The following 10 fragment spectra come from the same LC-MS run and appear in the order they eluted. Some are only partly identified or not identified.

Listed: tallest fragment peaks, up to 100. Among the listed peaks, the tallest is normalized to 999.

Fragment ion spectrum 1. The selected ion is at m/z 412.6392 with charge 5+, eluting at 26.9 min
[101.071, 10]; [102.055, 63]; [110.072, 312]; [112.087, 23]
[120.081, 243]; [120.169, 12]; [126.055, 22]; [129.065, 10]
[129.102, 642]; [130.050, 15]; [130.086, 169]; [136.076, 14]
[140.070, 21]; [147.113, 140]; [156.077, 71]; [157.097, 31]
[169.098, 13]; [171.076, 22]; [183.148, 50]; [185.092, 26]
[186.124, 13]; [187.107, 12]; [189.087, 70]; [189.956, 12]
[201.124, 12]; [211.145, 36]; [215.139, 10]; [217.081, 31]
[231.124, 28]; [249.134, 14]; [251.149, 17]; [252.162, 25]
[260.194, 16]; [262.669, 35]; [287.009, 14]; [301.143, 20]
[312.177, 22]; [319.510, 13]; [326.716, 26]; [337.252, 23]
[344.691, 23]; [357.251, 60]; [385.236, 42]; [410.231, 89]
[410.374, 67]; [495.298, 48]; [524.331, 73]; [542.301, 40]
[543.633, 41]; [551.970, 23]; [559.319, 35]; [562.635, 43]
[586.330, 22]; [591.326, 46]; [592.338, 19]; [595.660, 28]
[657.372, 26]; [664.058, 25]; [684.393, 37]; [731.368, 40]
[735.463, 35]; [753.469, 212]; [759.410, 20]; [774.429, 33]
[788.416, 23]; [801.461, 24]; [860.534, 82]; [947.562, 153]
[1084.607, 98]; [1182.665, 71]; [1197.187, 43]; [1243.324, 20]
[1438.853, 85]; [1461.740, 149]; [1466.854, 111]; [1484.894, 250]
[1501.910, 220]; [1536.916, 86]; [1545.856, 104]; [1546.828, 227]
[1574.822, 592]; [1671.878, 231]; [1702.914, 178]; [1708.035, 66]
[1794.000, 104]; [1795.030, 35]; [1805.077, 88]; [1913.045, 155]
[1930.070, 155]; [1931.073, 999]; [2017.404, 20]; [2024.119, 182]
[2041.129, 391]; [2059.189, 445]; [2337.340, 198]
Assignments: 147.11 y1 +K | 260.19 y2 +L | 357.25 y3 +P | 860.53 y7 | 947.56 y8 +S | 1084.61 y9 +H | 657.37 y12²⁺ +GAT | 1794.00 y17 | 1931.07 y18 +H | 1702.91 b16 | 1913.05 b18 +PL | 129.10 y1-H2O | 130.09 y1-NH3 | 249.13 b2-NH3 | 559.32 b5-NH3 | 591.33 b12-H2O²⁺ | 110.07 immonium H | 112.09 immonium R-NH3 | 120.08 immonium F
Peptide matches:
* KHGRPGIGATHSSRFIPLK (confidence 99%)

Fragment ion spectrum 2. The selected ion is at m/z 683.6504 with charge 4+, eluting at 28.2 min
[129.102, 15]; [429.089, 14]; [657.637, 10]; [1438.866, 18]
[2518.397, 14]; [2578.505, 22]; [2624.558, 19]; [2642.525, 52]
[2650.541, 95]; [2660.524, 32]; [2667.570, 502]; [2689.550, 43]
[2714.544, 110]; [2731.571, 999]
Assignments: 1438.87 y12 | 2642.53 b22 | 2624.56 b22-H2O | 2731.57 precursor
Peptide matches:
* HAKRVTIM[+15.9949]PKDIQLARRIRGERA (confidence 60%)

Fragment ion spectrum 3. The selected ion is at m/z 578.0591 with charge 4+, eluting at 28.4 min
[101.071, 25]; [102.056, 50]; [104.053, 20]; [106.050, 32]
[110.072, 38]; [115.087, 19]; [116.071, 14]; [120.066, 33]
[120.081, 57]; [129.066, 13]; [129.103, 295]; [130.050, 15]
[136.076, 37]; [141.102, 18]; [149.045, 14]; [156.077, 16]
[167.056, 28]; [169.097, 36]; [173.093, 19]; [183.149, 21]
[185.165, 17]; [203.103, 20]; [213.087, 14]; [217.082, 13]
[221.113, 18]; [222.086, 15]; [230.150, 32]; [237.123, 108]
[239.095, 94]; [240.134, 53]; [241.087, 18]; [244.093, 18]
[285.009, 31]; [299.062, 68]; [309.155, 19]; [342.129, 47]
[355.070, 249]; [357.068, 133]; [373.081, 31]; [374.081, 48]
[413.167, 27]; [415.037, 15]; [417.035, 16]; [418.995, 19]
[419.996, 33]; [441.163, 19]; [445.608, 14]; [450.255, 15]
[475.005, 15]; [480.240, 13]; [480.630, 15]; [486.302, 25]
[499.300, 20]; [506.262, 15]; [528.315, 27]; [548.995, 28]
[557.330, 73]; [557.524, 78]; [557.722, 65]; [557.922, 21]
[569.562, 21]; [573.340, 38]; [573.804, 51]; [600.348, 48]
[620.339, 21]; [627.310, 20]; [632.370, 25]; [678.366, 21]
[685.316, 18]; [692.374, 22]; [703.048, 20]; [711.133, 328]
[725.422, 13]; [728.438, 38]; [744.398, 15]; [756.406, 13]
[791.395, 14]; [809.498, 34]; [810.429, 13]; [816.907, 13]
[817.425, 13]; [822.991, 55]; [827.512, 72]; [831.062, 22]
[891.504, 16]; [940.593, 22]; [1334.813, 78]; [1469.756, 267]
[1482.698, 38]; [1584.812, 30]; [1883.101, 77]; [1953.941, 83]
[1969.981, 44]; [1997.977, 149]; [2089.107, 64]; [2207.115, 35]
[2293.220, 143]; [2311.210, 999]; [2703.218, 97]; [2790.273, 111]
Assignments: 120.07 y1 +T | 221.11 y2 +T | 450.26 y4 +TK | 725.42 y6 +FK | 506.26 y9²⁺ +GDN | 685.32 y12²⁺ +DQD | 1482.70 y13 +I | 791.40 y14²⁺ +V | 499.30 b4 | 600.35 b5 +T | 728.44 b6 +K | 827.51 b7 +V | 940.59 b8 +I | 528.32 b9²⁺ +D | 678.37 b12²⁺ +QDG | 1584.81 b14 +DN | 2089.11 b18 | 102.06 y1-H2O | 203.10 y2-H2O | 809.50 b7-H2O | 573.80 precursor-NH3⁴⁺ | 101.07 immonium Q | 120.08 immonium F
Peptide matches:
* RLTQTKVIDQDGDNFKTKTT (confidence 90%)

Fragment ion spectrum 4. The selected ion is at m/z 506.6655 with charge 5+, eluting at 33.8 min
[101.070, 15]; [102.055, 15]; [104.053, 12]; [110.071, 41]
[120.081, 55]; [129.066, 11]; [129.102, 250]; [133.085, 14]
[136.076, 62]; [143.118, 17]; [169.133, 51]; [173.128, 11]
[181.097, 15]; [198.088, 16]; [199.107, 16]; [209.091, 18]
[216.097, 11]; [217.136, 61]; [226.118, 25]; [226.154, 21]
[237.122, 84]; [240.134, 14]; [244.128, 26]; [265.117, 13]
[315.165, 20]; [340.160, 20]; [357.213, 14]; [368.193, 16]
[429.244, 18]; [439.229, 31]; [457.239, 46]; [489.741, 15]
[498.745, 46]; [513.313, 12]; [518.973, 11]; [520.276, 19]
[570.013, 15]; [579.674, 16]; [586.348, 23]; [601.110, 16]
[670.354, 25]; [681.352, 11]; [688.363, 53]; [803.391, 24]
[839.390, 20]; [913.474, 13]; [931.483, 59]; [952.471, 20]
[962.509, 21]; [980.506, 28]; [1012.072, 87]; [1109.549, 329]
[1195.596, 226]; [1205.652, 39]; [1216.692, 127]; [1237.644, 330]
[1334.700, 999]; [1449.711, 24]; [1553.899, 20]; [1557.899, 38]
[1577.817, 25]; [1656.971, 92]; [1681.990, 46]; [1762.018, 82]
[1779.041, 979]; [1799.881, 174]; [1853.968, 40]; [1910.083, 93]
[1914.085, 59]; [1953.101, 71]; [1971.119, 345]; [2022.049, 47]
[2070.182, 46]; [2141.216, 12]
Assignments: 1109.55 y8 | 1237.64 y9 +K | 1334.70 y10 +P | 1449.71 y11 +D | 1577.82 y12 +K | 1853.97 y14 +YL | 2022.05 y16 +PA | 265.12 b2 +TY | 839.39 b7 | 952.47 b8 +L | 1195.60 b10 +KD | 688.36 b17³⁺ | 237.12 a2 | 357.21 LKD internal | 520.28 YLKD internal | 102.06 immonium E | 136.08 immonium Y
Peptide matches:
* TYKDPAYLKDPKVC[+57.0215]NIRYRE (confidence 99%)

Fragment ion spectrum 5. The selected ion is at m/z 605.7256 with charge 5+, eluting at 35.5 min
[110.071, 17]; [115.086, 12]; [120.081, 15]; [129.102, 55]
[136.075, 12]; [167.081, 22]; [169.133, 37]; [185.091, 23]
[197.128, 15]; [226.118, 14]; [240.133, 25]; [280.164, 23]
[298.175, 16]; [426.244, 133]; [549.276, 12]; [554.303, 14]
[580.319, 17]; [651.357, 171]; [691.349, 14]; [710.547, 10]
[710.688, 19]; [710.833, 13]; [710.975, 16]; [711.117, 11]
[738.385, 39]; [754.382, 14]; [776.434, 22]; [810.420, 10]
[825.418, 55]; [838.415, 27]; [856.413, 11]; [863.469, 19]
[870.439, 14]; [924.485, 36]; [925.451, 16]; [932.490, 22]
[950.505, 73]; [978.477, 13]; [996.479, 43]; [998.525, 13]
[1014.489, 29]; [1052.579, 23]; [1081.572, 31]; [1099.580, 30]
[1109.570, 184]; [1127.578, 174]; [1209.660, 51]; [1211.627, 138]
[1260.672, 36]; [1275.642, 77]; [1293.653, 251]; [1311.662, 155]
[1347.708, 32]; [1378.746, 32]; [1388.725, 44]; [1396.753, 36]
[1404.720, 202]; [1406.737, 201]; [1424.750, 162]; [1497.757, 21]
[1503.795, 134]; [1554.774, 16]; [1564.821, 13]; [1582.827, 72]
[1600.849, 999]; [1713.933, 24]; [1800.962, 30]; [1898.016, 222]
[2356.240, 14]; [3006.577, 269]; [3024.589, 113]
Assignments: 1600.85 y12 | 1713.93 y13 +L | 1800.96 y14 +S | 1311.66 b11 | 1424.75 b12 +L | 1582.83 y12-H2O | 169.13 b3-H2O²⁺ | 1293.65 b11-H2O | 1406.74 b12-H2O | 1396.75 a12 | 3024.59 precursor | 110.07 immonium H | 136.08 immonium Y
Peptide matches:
* KLIM[+15.9949]EYLPYGSLRDYLQKHKERID (confidence 45%)

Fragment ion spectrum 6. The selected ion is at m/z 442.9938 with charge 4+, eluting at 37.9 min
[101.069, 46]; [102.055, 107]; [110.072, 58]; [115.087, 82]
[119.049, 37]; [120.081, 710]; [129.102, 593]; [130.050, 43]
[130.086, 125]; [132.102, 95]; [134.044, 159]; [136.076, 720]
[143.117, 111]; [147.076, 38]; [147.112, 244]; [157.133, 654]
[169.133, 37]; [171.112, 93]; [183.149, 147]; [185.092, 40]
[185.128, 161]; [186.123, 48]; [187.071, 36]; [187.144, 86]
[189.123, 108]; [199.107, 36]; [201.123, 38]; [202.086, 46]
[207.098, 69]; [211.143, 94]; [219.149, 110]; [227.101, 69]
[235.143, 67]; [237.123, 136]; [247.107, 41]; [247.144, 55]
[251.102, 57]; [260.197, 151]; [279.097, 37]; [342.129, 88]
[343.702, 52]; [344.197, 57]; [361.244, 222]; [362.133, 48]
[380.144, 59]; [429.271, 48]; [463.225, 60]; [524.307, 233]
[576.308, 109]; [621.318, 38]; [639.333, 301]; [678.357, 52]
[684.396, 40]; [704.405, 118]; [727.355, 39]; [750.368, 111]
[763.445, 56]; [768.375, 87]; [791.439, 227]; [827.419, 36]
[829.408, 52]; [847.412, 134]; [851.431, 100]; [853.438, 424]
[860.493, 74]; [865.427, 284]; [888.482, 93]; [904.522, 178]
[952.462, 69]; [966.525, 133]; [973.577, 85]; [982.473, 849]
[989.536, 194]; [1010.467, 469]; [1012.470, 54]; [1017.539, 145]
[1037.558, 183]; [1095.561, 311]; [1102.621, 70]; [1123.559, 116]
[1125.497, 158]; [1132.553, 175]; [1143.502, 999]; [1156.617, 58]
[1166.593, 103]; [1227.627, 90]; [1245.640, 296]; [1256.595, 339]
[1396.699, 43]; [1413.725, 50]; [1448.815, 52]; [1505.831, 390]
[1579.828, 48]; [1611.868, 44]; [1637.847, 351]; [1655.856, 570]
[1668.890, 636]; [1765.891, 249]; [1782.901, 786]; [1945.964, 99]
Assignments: 147.11 y1 +K | 260.20 y2 +L | 361.24 y3 +T | 524.31 y4 +Y | 639.33 y5 +D | 768.38 y6 +E | 865.43 y7 +P | 952.46 y8 +S | 1413.73 y12 | 1655.86 y15 +GGK | 171.11 b2 +LG | 576.31 b6 | 704.41 b7 +K | 904.52 b9 +LS | 1245.64 b12 +PED | 129.10 y1-H2O | 130.09 y1-NH3 | 621.32 y5-H2O | 750.37 y6-H2O | 847.41 y7-H2O | 1396.70 y12-NH3 | 1637.85 y15-H2O | 343.70 b7-H2O²⁺ | 344.20 b7-NH3²⁺ | 1227.63 b12-H2O | 143.12 a2 | 342.13 PED internal | 362.13 DYT-H2O internal | 380.14 DYT internal | 102.06 immonium E | 136.08 immonium Y
Peptide matches:
* LGGKGYKLSPEDYTLK (confidence 99%)

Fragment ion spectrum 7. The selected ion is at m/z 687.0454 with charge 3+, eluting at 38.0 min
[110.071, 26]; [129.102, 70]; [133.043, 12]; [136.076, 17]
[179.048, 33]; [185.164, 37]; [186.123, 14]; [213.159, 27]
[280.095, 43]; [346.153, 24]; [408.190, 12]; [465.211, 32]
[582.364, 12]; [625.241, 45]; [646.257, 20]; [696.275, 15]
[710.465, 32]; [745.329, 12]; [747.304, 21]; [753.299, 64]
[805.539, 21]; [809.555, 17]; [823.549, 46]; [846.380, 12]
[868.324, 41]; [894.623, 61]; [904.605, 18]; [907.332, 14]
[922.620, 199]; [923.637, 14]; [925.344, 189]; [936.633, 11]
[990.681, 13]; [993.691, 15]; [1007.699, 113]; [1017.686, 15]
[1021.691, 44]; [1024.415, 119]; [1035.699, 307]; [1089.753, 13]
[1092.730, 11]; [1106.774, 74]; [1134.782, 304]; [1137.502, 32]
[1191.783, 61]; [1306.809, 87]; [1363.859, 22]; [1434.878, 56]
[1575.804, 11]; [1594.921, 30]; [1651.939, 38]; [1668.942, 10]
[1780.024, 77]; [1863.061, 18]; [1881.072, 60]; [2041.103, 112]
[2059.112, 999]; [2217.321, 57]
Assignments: 179.05 y1 +C[+57.0215] | 280.10 y2 +T | 408.19 y3 +K | 465.21 y4 +G | 625.24 y5 +C[+57.0215] | 696.28 y6 +A | 753.30 y7 +G | 868.32 y8 +D | 925.34 y9 +G | 1024.42 y10 +V | 1137.50 y11 +I | 582.36 b5 | 710.47 b6 +K | 823.55 b7 +L | 922.62 b8 +V | 1035.70 b9 +I | 1134.78 b10 +V | 1191.78 b11 +G | 1306.81 b12 +D | 1434.88 b14 +GA | 1594.92 b15 +C[+57.0215] | 1651.94 b16 +G | 1780.02 b17 +K | 1881.07 b18 +T | 907.33 y9-H2O | 805.54 b7-H2O | 904.61 b8-H2O | 1017.69 b9-H2O | 1863.06 b18-H2O | 894.62 a8 | 1007.70 a9 | 1106.77 a10 | 2059.11 precursor | 185.16 LV-CO internal | 186.12 GK internal | 213.16 LV internal | 346.15 C[+57.0215]GK internal | 133.04 immonium C(cam)
Peptide matches:
* [+42.0106]-AAIRKKLVIVGDGAC[+57.0215]GKTC[+57.0215] (confidence 99%)

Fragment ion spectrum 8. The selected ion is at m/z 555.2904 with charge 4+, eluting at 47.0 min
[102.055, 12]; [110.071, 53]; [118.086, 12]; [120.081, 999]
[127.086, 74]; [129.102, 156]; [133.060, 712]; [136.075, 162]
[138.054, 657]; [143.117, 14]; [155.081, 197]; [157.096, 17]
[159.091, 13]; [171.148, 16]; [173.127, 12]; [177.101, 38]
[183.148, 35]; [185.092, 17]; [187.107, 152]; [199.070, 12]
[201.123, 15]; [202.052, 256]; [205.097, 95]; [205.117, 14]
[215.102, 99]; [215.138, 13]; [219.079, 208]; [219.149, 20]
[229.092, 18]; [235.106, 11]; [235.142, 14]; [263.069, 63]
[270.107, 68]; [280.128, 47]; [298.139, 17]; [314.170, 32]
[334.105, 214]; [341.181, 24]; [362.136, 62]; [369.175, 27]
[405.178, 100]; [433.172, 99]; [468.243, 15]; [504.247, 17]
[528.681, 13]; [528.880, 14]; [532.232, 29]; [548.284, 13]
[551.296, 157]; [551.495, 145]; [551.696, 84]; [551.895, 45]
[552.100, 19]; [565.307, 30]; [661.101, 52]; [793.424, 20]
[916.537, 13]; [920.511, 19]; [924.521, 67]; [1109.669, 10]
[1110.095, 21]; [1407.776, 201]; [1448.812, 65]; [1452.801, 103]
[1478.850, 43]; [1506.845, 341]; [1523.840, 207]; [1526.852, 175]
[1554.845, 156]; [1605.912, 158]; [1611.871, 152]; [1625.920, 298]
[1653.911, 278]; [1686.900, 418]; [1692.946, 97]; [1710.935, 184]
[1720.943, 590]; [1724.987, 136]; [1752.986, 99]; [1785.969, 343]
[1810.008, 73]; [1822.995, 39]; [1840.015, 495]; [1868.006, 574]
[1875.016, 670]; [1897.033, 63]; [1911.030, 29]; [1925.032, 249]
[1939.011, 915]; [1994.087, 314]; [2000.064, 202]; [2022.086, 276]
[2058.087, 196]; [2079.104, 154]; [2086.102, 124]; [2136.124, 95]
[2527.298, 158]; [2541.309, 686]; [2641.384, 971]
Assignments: 133.06 y2 +GG | 280.13 y3 +F | 1452.80 y13 | 1523.84 y14 +A | 1686.90 y15 +Y | 1785.97 y16 +V | 2000.06 y18 +DV | 219.08 b2 +AM[+15.9949] | 334.11 b3 +D | 433.17 b4 +V | 1939.01 b17 | 1868.01 y17-NH3 | 155.08 b2-CH4SO | 270.11 b3-CH4SO | 369.18 b4-CH4SO | 468.24 b5-CH4SO | 1875.02 b17-CH4SO | 2022.09 b18-CH4SO | 2079.10 b19-CH4SO | 405.18 a4 | 1911.03 a17 | 314.17 DVV internal | 362.14 M[+15.9949]DV internal | 120.08 immonium F | 136.08 immonium Y
Peptide matches:
* AM[+15.9949]DVVYALKRQGRTLYGFGG (confidence 90%)

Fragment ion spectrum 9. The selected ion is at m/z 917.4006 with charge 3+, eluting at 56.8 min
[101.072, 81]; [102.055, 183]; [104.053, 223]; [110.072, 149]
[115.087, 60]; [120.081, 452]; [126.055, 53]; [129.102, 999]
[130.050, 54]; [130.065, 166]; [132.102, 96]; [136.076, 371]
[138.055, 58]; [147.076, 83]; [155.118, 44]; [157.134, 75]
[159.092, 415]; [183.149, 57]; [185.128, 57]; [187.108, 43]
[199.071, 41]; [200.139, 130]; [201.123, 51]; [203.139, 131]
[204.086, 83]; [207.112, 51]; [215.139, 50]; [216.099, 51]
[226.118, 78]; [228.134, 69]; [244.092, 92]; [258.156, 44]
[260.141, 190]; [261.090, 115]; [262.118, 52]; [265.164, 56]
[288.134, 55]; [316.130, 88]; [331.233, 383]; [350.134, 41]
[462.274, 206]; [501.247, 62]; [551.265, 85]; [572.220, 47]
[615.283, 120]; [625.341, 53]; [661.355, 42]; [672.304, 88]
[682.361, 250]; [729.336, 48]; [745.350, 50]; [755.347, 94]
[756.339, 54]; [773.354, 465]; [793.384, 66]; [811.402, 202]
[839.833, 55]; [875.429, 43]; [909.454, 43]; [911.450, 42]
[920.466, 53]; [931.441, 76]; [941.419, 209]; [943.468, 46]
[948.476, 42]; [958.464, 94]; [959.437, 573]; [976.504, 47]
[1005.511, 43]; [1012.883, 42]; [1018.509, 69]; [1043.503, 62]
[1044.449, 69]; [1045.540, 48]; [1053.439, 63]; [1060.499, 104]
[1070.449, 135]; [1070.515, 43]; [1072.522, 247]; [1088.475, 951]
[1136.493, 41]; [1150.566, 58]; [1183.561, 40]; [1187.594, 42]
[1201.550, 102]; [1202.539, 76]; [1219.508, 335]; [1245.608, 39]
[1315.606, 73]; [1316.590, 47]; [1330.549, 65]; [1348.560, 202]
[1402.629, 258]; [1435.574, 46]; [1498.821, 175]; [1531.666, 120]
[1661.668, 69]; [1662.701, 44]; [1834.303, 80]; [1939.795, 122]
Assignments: 132.10 y1 +L | 203.14 y2 +A | 331.23 y3 +K | 462.27 y4 +M | 625.34 y5 +Y | 682.36 y6 +G | 811.40 y7 +E | 958.46 y8 +F | 1072.52 y9 +N | 1201.55 y10 +E | 1315.61 y11 +N | 1402.63 y12 +S | 1531.67 y13 +E | 1662.70 y14 +M | 258.16 b2 +TR | 501.25 b4 +DQ | 615.28 b5 +N | 672.30 b6 +G | 773.35 b7 +T | 959.44 b8 +W | 1088.48 b9 +E | 1219.51 b10 +M | 1348.56 b11 +E | 1435.57 b12 +S | 839.83 b14²⁺ +NE | 1939.80 b16 +NF | 185.13 y2-H2O | 793.38 y7-H2O | 1183.56 y10-H2O | 755.35 b7-H2O | 756.34 b7-NH3 | 941.42 b8-H2O | 1070.45 b9-H2O | 1330.55 b11-H2O | 1661.67 b14-NH3 | 931.44 a8 | 200.14 KA internal | 216.10 DQ-CO internal | 244.09 DQ internal | 260.14 MK internal | 261.09 EM internal | 262.12 NF internal | 288.13 TW internal | 316.13 WE internal | 350.13 EGY internal | 101.07 immonium Q | 102.06 immonium E | 104.05 immonium M | 120.08 immonium F | 136.08 immonium Y | 159.09 immonium W
Peptide matches:
* TRDQNGTWEMESNENFEGYMKAL (confidence 99%)

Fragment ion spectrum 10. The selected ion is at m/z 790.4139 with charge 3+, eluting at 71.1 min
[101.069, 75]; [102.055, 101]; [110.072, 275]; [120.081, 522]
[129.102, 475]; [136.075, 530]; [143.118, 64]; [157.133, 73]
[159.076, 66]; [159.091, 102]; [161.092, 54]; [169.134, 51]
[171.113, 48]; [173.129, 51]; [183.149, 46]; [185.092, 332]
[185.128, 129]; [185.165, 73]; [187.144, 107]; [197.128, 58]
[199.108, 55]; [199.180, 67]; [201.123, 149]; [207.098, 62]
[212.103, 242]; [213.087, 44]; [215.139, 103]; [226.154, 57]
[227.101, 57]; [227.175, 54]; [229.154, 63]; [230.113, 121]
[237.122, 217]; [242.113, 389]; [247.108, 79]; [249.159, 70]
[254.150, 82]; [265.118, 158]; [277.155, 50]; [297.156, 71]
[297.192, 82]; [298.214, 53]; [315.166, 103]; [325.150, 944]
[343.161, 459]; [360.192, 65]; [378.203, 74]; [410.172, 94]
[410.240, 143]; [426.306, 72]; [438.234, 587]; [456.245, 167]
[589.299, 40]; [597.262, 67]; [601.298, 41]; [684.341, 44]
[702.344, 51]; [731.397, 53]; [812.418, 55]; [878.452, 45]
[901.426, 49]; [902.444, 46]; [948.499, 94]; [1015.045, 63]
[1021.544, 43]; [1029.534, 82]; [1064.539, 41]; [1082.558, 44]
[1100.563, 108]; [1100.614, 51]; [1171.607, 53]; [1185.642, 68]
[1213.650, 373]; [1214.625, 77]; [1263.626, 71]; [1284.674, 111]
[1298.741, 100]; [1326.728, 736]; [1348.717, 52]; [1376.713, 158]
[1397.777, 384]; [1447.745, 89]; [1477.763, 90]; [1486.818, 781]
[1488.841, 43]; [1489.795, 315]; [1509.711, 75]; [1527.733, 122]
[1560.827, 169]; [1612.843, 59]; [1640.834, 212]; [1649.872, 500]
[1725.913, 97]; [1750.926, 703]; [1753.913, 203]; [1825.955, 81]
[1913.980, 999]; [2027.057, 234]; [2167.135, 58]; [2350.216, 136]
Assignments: 161.09 y2 +AA | 1486.82 y13 | 1649.87 y14 +Y | 1750.93 y15 +T | 1913.98 y16 +Y | 2027.06 y17 +L | 185.09 b2 +[+42.0106]-AA | 242.11 b3 +G | 343.16 b4 +T | 456.25 b5 +L | 948.50 y16-H2O²⁺ | 2167.14 y19-H2O | 325.15 b4-H2O | 438.23 b5-H2O | 601.30 b6-H2O | 702.34 b7-H2O | 315.17 a4 | 157.13 AL-CO internal | 159.08 GT internal | 185.13 AL internal | 187.14 TL-CO internal | 197.13 TL-H2O internal | 199.11 PE-CO internal | 199.18 LI-CO internal | 212.10 AGT-H2O internal | 215.14 TL internal | 227.10 PE internal | 227.18 LI internal | 230.11 AGT internal | 237.12 YT-CO internal | 247.11 YT-H2O internal | 249.16 LY-CO internal | 265.12 YT internal | 277.16 LY internal | 298.21 ALI internal | 360.19 TLY-H2O internal | 378.20 TLY internal | 426.31 KALI internal | 102.06 immonium E | 120.08 immonium F | 136.08 immonium Y | 159.09 immonium W
Peptide matches:
* [+42.0106]-AAGTLYTYPENWRAFKALIAA (confidence 90%)

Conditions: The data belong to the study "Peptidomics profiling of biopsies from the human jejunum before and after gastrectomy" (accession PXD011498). The biological material was derived from Homo sapiens. Biopsies were homogenised in 6 M guanidine HCl, proteins were precipitated with 80% acetonitrile, and peptides were cleaned by HLB micro-elution SPE, then reduced and alkylated. Nano/normal-flow LC-MS/MS ran on a Q Exactive Plus with data-dependent acquisition; peptides were identified in Peaks. Experimental condition: material: jejunum biopsy tissue; extract: peptides, guanidine HCl homogenate, acetonitrile precipitation, HLB solid phase extraction, reduced and alkylated. Which protease was used? None; the peptides were measured undigested.